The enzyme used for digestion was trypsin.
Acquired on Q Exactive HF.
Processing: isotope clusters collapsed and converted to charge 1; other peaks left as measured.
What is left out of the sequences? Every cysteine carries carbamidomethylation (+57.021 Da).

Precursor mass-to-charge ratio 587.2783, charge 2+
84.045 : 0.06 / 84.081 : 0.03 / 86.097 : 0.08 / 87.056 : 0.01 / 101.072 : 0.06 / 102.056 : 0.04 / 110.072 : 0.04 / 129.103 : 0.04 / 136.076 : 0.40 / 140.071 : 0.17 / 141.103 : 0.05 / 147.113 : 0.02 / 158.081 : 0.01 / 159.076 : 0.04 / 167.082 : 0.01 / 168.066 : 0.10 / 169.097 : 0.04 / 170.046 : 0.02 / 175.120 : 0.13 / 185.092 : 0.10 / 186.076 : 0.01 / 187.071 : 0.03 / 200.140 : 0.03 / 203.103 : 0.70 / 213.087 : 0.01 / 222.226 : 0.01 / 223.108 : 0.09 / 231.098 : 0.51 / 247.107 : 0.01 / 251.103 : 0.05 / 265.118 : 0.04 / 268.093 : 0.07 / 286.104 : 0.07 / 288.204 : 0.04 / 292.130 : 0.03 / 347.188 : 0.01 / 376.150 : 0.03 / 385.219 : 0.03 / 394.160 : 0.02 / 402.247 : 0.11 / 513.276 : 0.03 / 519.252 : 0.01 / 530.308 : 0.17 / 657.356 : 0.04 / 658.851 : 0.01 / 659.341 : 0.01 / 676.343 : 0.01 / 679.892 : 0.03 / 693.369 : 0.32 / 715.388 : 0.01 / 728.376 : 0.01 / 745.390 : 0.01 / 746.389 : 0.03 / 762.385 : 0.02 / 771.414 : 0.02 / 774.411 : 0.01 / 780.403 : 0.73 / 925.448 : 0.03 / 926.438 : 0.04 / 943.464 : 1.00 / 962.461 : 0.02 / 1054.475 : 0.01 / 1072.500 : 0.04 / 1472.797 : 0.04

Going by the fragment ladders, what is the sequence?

Precursor record: m/z 587.2783 | charge 2+ | neutral mass 1172.542 Da.

y ladder from the C-terminus, baseline water + proton = 19.018:
y1 175.120: +156.102 = R
y2 288.204: +113.084 = L/I
y3 402.247: +114.043 = N
y4 530.308: +128.061 = Q
y5 693.369: +163.061 = Y
y6 780.403: +87.034 = S
y7 943.464: +163.061 = Y
y8 1072.500: +129.036 = E
Beyond the last y ion, up to the whole peptide (MH+): 101.05 = T

b ladder, read from the N-terminal end, beginning with a proton (1.007):
b2 231.098: +230.091 = tentatively E + T, or M + V, order unknown
b3 394.160: +163.062 = Y

Matched to TEYSYQNIR, 1172.546 Da calc. Caveat: nothing in these steps tells L from I.

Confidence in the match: high, 99%
Ion assignments: 175.120 y(1) +R, 288.204 y(2) +I, 402.247 y(3) +N, 530.308 y(4) +Q, 693.369 y(5) +Y, 347.188 y(5)^2, 780.403 y(6) +S, 943.464 y(7) +Y, 1072.500 y(8) +E, 231.098 b(2) +TE, 394.160 b(3) +Y, 385.219 y(3)-17, 513.276 y(4)-17, 676.343 y(5)-17, 762.385 y(6)-18, 925.448 y(7)-18, 926.438 y(7)-17, 213.087 b(2)-18, 376.150 b(3)-18, 203.103 a(2), 223.108 int. YS-28, 251.103 int. YS, 292.130 int. YQ, 84.045 immonium E-18, 86.097 immonium L/I, 87.056 immonium N, 101.072 immonium Q, 102.056 immonium E, 136.076 immonium Y